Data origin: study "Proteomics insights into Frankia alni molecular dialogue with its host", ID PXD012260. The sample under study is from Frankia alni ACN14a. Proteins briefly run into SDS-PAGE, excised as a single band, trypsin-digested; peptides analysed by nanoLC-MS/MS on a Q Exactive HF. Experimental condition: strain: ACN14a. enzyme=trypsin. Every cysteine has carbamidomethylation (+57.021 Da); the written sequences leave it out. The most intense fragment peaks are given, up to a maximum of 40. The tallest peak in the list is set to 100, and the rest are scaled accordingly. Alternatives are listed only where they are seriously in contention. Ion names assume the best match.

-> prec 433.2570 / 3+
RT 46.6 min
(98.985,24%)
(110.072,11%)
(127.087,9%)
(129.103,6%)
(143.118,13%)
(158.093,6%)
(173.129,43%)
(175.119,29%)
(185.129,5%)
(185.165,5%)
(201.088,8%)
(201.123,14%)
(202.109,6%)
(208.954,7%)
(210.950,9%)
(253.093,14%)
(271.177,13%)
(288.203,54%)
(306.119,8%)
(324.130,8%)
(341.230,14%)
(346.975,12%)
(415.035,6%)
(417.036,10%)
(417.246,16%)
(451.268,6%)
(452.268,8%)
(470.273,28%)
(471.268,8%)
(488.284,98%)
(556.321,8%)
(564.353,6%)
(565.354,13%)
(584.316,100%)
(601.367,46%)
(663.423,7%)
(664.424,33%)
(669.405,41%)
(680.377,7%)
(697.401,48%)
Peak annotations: 175.119 is y1 +R; 288.203 is y2 +L; 417.246 is y3 +E; 488.284 is y4 +A; 601.367 is y5 +L; 341.230 is b3 +RLA; 470.273 is b4 +E; 584.316 is b5 +N; 697.401 is b6 +L; 158.093 is y1-NH3; 271.177 is y2-NH3; 127.087 is b2-NH3++; 680.377 is b6-NH3; 556.321 is a5; 669.405 is a6; 185.129 is internal LA; 201.088 is internal AE
Candidate: RLAENLLAELR, probability 0.99
Modified residues: none
Elemental formula: C56H100N18O17
Calculated mass: 1296.7514 Da
Error: -1.7 ppm
Share of listed intensity explained: 66%
Protein: NADH dehydrogenase (FRAAL6227, Q0RCH4)
Location: 335-345
Protein's organism: Frankia alni
Observed mass: 1296.749 Da